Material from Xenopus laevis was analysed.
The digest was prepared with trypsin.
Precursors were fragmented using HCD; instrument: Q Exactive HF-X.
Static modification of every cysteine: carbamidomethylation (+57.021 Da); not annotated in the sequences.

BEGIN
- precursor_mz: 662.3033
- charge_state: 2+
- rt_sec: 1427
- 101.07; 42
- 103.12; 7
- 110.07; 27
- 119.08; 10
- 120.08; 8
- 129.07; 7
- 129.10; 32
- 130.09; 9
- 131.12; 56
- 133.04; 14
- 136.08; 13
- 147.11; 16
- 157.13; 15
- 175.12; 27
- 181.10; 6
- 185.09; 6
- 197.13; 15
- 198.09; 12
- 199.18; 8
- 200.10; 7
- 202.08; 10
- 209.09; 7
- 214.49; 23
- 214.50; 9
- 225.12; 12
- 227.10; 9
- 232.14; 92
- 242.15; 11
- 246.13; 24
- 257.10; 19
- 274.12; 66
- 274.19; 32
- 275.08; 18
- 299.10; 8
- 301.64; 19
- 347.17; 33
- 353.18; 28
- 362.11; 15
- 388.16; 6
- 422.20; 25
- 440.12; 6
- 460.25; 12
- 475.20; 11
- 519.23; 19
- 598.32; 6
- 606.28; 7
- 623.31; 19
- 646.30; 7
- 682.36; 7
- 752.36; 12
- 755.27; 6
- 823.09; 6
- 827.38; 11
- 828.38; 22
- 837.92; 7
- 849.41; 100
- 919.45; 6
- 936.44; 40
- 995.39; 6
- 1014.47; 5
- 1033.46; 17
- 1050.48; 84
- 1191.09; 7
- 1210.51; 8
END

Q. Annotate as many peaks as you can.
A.
ion	m/z
imm. C(cam)	133.04
imm. Y	136.08
y_1	175.12
internal SP	185.09
internal NS	202.08
internal PE-H2O	209.09
internal PE	227.10
y_2	232.14
a_2	246.13
b_2	274.12
internal CN	275.08
y_3	347.17
internal CNS	362.11
b_3	388.16
y_4	460.25
b_4	475.20
y_5-NH3	606.28
y_5	623.31
y_6	752.36
y_7	849.41
y_8	936.44
y_9-NH3	1033.46
y_9	1050.48
y_10	1210.51

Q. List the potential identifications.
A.
- LCNSPEYLN(+0.98)GR [firm]